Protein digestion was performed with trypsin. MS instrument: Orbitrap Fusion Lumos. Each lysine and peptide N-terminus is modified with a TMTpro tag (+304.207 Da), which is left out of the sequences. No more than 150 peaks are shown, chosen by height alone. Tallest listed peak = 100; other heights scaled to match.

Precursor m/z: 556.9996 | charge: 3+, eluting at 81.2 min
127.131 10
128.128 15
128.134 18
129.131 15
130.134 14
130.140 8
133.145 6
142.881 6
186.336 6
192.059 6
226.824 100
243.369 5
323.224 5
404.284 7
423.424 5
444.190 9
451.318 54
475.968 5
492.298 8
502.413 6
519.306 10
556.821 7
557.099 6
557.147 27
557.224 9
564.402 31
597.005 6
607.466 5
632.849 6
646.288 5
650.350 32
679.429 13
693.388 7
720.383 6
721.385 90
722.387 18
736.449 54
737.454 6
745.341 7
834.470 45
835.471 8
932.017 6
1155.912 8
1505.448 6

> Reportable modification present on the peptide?
No modifications to list.

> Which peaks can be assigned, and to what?
y1 +K 451.318 | y2 +I 564.402 | y3 +D 679.429 | y4 +G 736.449 | b1 +V 404.284 | b2 +D 519.306 | b3 +M 650.350 | b4 +A 721.385 | b5 +L 834.470 | a4 693.388 | reporter ion 127.131 | reporter ion 128.128 | reporter ion 128.134 | reporter ion 129.131 | reporter ion 130.134 | reporter ion 130.140 | reporter ion 133.145 | b4 isotope 722.387 | y4 isotope 737.454 | b5 isotope 835.471

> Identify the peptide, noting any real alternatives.
1. VDMALVGDIK, 0.99

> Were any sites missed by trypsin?
Count: 0.